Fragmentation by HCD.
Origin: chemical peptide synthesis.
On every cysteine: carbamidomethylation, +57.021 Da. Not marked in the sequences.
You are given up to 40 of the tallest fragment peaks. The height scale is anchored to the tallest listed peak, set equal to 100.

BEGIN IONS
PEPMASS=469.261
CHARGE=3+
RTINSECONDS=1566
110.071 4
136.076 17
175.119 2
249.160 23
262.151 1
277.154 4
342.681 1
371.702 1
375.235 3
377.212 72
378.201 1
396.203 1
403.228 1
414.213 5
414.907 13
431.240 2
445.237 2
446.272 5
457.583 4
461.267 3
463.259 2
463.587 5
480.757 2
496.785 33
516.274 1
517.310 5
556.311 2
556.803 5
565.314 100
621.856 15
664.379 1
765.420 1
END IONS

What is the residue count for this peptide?
12 residues long.

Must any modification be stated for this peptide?
No, there is none to report.

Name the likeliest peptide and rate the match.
{"YLHARTFAALSR": "high, 99%"}

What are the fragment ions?
565.314,y10++
377.212,y10+++
496.785,y9++
249.160,a2
136.076,Imm-Y
621.856,y11++
414.907,y11+++
414.213,b3
463.587,prec-NH3+++
517.310,y5
556.803,y10-NH3++
446.272,y4
110.071,Imm-H
277.154,b2
461.267,y8++
375.235,y3
480.757,b8++
463.259,prec-H2O+++
445.237,b7++
556.311,y10-H2O++
175.119,y1
516.274,b9++
396.203,b3-H2O
765.420,y7
262.151,y2
371.702,b6++
664.379,y6